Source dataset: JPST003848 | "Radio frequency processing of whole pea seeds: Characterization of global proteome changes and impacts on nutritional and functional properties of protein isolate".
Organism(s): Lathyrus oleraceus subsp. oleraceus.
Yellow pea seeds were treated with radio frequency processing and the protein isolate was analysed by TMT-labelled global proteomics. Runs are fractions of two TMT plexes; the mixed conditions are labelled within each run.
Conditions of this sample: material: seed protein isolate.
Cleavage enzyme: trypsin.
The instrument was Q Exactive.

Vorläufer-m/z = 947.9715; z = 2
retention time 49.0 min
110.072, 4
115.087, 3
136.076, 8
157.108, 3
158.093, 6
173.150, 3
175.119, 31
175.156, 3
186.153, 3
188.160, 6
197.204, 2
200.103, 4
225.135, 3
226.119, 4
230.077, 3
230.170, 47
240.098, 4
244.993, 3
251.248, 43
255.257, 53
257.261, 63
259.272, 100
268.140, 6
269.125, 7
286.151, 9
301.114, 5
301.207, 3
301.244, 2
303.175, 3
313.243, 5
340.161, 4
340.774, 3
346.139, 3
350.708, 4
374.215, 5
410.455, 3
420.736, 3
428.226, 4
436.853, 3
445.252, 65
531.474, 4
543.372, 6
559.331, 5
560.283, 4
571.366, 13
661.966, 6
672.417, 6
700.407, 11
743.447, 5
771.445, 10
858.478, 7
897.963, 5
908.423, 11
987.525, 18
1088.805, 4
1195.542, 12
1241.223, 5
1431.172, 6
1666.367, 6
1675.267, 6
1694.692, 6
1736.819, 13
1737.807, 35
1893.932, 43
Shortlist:
  [+229.1629]-IK[+100.0160]EASEYANDAAQR [probable]
Chemical formula: C77[13C]4H128N21[15N]O30
Cleavages seen: 10 of 13
Measured neutral mass: 1893.928 Da
Stretches of unproven order: I1-K2, Y7-N9
Peaks accounted for:
136.08 imm. Y
157.11 y1-H2O
158.09 y1-NH3
175.12 y1
230.17 tag ion
286.15 y2-NH3
301.11 int. AND
303.18 y2
374.22 y3
428.23 y4-NH3
445.25 y4
543.37 a2
560.28 y5
571.37 b2
672.42 a3
700.41 b3
743.45 a4
771.45 b4
858.48 b5
908.42 y8
987.53 b6
1195.54 y11